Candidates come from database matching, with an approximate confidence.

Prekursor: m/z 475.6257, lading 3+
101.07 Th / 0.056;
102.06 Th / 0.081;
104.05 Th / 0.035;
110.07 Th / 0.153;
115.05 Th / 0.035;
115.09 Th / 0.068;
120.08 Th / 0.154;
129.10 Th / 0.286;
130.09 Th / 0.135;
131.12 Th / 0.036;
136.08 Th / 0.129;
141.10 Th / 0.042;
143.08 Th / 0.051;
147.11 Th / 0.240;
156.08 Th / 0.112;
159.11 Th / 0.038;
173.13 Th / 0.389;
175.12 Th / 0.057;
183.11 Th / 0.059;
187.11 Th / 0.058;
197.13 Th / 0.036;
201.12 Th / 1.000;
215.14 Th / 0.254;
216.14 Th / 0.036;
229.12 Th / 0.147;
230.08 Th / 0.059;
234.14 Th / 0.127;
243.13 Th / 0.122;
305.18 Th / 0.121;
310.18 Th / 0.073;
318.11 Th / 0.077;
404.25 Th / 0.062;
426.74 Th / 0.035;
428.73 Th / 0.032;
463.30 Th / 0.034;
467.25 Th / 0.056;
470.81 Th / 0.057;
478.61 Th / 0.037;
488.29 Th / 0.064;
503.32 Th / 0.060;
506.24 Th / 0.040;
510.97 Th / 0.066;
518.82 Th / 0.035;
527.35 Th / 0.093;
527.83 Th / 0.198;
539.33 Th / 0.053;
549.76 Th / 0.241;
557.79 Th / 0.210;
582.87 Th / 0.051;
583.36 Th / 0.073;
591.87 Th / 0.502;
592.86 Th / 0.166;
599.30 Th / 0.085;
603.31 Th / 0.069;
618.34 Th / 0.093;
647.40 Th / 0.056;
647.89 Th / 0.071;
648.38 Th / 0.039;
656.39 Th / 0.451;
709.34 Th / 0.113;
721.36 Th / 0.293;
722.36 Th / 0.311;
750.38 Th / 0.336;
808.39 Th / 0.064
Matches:
#1 LEEILRGLTPRK: 90%
Molecular formula: C63H113N19O18
Share of listed intensity explained: 28%
Bond coverage: 5 of 11
Source protein: U2 snRNP-associated SURP motif-containing protein (U2surp, Q6NV83)
Taxon: Mus musculus
Residues the ladder does not order: L5-R11
Matched peaks: 591.87 y10++; 656.39 y11++; 129.10 y1-H2O; 215.14 a2; 147.11 y1; 130.09 y1-NH3; 243.13 b2; 527.35 y9++; 102.06 immonium E; 583.36 y10-NH3++; 470.81 y8++; 467.25 b4-H2O

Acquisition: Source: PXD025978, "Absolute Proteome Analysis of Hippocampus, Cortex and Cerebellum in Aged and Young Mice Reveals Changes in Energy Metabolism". The biological material was derived from Mus musculus. Sample conditions: strain: C57BL/10J; extract: SDS lysate, MED FASP LysC and trypsin digest. Enzyme used for proteolysis: trypsin. The measurements used Q Exactive HF as the mass spectrometer and HCD for fragmentation.